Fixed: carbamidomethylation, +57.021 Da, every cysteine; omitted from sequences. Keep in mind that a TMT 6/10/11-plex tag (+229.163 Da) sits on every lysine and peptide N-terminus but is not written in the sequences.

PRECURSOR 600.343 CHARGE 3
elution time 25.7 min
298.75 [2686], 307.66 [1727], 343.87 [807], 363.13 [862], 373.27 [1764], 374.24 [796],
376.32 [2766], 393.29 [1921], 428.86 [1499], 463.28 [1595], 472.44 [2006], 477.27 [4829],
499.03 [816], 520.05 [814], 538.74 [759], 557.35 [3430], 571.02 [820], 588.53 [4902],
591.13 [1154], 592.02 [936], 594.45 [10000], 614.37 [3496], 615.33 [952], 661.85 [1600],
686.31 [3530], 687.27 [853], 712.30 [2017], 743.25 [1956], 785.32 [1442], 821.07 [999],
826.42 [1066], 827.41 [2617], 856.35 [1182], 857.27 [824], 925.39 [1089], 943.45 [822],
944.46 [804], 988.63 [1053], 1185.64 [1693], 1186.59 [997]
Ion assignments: 376.32 -> y1, 477.27 -> y2, 614.37 -> y3, 307.66 -> y3^2, 743.25 -> y4, 557.35 -> y8^2, 686.31 -> b4, 785.32 -> b5, 1185.64 -> b9, 661.85 -> b10^2, 712.30 -> b11^2, 343.87 -> b4^2 or b1, 428.86 -> b6^2 or y5^2, 463.28 -> b7-H2O^2 or y6-H2O^2, 472.44 -> y6^2 or b7^2, 856.35 -> b6 or y5, 925.39 -> b7-H2O or y6-H2O, 943.45 -> y6 or b7, 594.45 -> p-H2O^3, 615.33 -> y3 M+1, 687.27 -> b4 M+1, 1186.59 -> b9 M+1
Assignment: NLNDVASLEHTK [0.99]
Modifications: only the fixed ones
Elemental formula: C72[13C]8H133N19[15N]2O25
Bonds covered: 6 of 11
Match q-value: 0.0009
From protein: Ras-related protein Rab-34 (RAB34, Q9BZG1)
Taxon: Homo sapiens
Observed mass: 1798.007 Da
Specificity: one end was not made by the enzyme
Residues whose order the peaks leave open: N1-D4, A6-L8

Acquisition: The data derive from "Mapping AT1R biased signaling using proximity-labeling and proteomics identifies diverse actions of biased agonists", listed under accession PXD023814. Derived from Homo sapiens. Sample conditions: material: cells (streptavidin-enriched proximity-labeled proteins); genotype: doxycycline-inducible AT1R-APEX overexpression; extract: biotin-streptavidin enrichment; method: TMT multiplexed labeling, Orbitrap. Peptides were generated by digestion with trypsin. Ions fragmented via CID. MS2 resolution: low (0.5 m/z tolerance).